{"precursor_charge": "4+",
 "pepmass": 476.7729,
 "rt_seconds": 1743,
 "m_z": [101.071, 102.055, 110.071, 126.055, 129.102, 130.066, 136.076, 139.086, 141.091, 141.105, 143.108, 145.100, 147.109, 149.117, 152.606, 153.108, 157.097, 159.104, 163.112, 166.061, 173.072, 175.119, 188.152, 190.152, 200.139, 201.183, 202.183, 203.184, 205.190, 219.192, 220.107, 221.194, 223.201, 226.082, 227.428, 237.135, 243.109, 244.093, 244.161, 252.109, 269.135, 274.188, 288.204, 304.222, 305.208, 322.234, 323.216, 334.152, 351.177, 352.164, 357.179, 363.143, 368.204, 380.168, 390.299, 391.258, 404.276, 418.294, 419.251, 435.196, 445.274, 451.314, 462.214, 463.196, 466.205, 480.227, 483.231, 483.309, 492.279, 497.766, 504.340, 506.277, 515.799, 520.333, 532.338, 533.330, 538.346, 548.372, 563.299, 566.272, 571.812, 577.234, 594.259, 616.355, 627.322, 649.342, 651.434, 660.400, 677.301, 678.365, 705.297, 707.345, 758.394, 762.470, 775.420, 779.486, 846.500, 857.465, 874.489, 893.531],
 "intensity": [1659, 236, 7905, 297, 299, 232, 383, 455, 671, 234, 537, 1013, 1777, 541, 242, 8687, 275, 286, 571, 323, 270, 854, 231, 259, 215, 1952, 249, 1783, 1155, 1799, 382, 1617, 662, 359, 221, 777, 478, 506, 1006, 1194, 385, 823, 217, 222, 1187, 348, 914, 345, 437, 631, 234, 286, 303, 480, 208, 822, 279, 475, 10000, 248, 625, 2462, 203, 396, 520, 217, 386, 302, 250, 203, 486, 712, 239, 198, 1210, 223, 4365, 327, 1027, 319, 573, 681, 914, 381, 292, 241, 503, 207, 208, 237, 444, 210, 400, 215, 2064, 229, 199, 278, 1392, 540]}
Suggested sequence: [iTRAQ8plex]-NIQDVHNQISK[iTRAQ8plex]
Conf.: 99%
Competing matches: none in contention
Molecular formula: C68[13C]14H138N24[15N]2O25 | Precursor mass error: -5.9 ppm | Explained intensity: 50% | Cleavages seen: 10 of 10 | Observed mass: 1903.062 Da | Residues the ladder does not order: none
Fragment ions: 451.314 (y1), 538.346 (y2), 651.434 (y3), 779.486 (y4), 893.531 (y5), 515.799 (y6(2+)), 419.251 (b1), 532.338 (b2), 660.400 (b3), 775.420 (b4), 874.489 (b5), 506.277 (b6(2+)), 563.299 (b7(2+)), 627.322 (b8(2+)), 520.333 (y2-H2O), 762.470 (y4-NH3), 678.365 (y9-NH3(2+)), 758.394 (b4-NH3), 857.465 (b5-NH3), 497.766 (b6-NH3(2+)), 391.258 (a1), 504.340 (a2), 237.135 (internal VH), 243.109 (internal NQ), 244.093 (internal QD), 252.109 (internal HN), 351.177 (internal VHN), 380.168 (internal HNQ), 466.205 (internal DVHN), 101.071 (imm Q), 110.071 (imm H), 305.208 (whole tag)

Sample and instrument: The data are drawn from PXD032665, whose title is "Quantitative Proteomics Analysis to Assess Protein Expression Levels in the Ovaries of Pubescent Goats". The sample derives from Capra hircus. Sample conditions: strain: Anhui white goat; material: ovary; itraq mix: prepubertal and pubertal ovaries. Protease: trypsin. Instrument for these spectra: Q Exactive HF.